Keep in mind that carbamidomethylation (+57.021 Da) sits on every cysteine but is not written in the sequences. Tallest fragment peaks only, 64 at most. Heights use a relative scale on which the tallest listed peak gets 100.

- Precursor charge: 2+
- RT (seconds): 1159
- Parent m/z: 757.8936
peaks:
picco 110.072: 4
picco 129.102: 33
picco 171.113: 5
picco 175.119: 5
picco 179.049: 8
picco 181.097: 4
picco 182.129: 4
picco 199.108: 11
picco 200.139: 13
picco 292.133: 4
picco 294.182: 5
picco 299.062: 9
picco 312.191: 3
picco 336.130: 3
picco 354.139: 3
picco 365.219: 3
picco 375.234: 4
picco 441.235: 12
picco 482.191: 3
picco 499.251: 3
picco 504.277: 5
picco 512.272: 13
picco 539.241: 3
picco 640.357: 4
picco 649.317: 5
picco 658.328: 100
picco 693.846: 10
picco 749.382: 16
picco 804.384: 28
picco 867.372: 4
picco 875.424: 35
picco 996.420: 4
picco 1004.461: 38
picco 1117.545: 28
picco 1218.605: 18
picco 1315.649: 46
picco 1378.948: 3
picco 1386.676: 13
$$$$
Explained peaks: 175.119 [y1+], 375.234 [y3+], 504.277 [y4+], 804.384 [y7+], 875.424 [y8+], 1004.461 [y9+], 1117.545 [y10+], 1218.605 [y11+], 1315.649 [y12+], 658.328 [y12++], 1386.676 [y13+], 693.846 [y13++], 200.139 [b2+], 649.317 [y12-H2O++], 182.129 [b2-H2O+], 749.382 [prec-NH3++], 171.113 [int. PT-CO], 181.097 [int. PT-H2O], 199.108 [int. PT], 294.182 [int. PTL-H2O], 312.191 [int. PTL], 441.235 [int. PTLE], 512.272 [int. PTLEA]
Peptide candidates:
- KAPTLEAGNEESLR: 99%
Calculated monoisotopic mass: 1513.7736 Da; Intensity explained: 83%; Bonds covered: 10 of 13; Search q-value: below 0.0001; Observed mass: 1513.773 Da; Residues the ladder does not order: G8-E10, S12-L13

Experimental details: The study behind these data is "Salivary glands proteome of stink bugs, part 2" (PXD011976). This sample is of Nezara viridula origin. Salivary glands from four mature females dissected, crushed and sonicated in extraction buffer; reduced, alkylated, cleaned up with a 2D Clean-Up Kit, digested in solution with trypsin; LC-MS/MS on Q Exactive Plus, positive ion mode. The sample: material: salivary glands; sex and stage: mature female; extract: soluble protein extract, trypsin digest. Proteolytic enzyme: trypsin. Instrument of acquisition: Q Exactive Plus.